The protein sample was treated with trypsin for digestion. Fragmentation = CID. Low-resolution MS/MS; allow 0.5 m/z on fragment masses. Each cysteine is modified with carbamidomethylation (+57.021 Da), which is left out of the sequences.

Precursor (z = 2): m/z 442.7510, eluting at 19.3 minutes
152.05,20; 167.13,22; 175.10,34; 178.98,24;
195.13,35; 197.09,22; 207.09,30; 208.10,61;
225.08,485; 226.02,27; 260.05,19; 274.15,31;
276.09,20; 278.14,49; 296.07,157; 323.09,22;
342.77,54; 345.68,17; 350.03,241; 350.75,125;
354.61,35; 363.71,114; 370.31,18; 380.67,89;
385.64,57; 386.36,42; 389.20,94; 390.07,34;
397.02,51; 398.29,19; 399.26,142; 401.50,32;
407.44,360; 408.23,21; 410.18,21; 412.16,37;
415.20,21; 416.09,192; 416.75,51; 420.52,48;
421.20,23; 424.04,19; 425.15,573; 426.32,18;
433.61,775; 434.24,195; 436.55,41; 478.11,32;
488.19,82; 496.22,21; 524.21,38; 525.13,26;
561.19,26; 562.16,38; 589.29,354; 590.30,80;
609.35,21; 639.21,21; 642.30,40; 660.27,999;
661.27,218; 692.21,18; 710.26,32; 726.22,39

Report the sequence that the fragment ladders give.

Neutral mass 883.487 Da (precursor m/z 442.7510, 2+).

y series, read from the C-terminus, starting from water plus a proton (19.018):
y1 175.10: +156.08 = R
y2 276.09: +100.99 = T
y3 389.20: +113.11 = L/I
y4 488.19: +98.99 = V
y5 589.29: +101.10 = T
y6 660.27: +70.98 = A
Final y -> MH+: 224.22 = a gap consistent with H + S

b-ion series, N-terminus onward, starting at 1.007 (a proton):
b2 225.08: +224.07 = a gap consistent with H + S
b3 296.07: +70.99 = A
b4 397.02: +100.95 = T
b5 496.22: +99.20 = V
b6 609.35: +113.13 = L/I
b7 710.26: +100.91 = T
End of the b ladder to MH+ - H2O: 156.22 = R

Combined: <gap 224.07>ATVLTR. These steps give only the mass of each gap. Mass does not tell L from I, so L stands for either.

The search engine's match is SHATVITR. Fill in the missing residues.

224.07: SH, 224.091 by calculation
Its calculated mass is 883.488 Da, and the precursor gives 883.487.

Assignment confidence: 99%
Peak assignments:
* 175.10 = y1
* 276.09 = y2
* 389.20 = y3
* 488.19 = y4
* 589.29 = y5
* 660.27 = y6
* 399.26 = y7^2
* 225.08 = b2
* 296.07 = b3
* 397.02 = b4
* 496.22 = b5
* 609.35 = b6
* 710.26 = b7
* 642.30 = y6-H2O
* 207.09 = b2-H2O
* 278.14 = b3-H2O
* 478.11 = b5-H2O
* 197.09 = a2
* 433.61 = precursor-H2O^2
* 390.07 = y3 isotope
* 590.30 = y5 isotope
* 661.27 = y6 isotope